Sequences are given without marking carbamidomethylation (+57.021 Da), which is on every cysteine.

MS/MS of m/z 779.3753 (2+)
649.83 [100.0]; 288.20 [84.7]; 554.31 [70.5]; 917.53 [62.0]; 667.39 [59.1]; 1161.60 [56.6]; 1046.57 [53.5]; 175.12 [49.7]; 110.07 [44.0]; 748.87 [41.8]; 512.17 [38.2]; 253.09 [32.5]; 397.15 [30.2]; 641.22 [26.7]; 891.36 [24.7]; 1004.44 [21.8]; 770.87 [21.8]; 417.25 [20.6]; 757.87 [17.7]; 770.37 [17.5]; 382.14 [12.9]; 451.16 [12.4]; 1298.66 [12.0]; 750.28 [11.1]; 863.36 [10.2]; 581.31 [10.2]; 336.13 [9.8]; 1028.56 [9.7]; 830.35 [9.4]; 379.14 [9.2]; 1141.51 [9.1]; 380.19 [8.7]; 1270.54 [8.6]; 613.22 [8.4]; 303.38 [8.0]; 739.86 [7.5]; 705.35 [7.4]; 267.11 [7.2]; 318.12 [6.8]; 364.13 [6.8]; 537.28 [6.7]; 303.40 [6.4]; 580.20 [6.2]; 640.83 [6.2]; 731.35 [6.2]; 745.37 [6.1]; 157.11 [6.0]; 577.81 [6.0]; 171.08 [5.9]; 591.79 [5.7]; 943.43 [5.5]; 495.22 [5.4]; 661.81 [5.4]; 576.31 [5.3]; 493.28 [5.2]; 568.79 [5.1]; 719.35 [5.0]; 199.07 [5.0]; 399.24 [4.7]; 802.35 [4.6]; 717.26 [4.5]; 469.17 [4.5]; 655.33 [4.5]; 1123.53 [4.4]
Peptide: [Carbamyl]-SEHDEHLIHEIR, 0.90
Formula: C65H100N22O23
Calculated monoisotopic mass: 1556.7332 Da
Precursor error: +1.8 ppm
Observed mass: 1556.736 Da
Order not fixed by the main ion series: S1-E2, H6-L7
Peak labels:
649.83,y10^2
288.20,y2
554.31,y4
917.53,y7
667.39,y5
1161.60,y9
1046.57,y8
175.12,y1
110.07,immonium H
512.17,b4
253.09,internal HD
397.15,b3
641.22,b5
891.36,b7
1004.44,b8
770.87,precursor-NH3^2
417.25,y3
770.37,precursor-H2O^2
382.14,internal EHD
1298.66,y10
863.36,a7
581.31,y9^2
1028.56,y8-H2O
379.14,b3-H2O
1141.51,b9
380.19,internal EHL
1270.54,b10
613.22,a5
705.35,y11-H2O^2
267.11,internal EH
364.13,internal EHD-H2O
537.28,y4-NH3
640.83,y10-H2O^2
157.11,y1-H2O
495.22,internal DEHL
493.28,internal EHLI
399.24,y3-H2O

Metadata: Organism of origin: Methanococcus maripaludis. The study asks which genes and proteins of the methanogenic archaeon Methanococcus maripaludis respond to selenium supply. Five replicate cultures grown with selenite (culture 0) were serially passaged eight times in selenium-free medium (cultures 1 to 8), and the proteome and transcriptome of selenium-adequate and selenium-depleted cells were compared. Selenium sources and putative transporter mutants were further tested with a reporter strain. Experimental condition: strain: JJ (DSM 2067); genome: CP026606; material: cells; medium: McSe medium. Protease: trypsin. MS/MS on Q Exactive, fragmentation by HCD.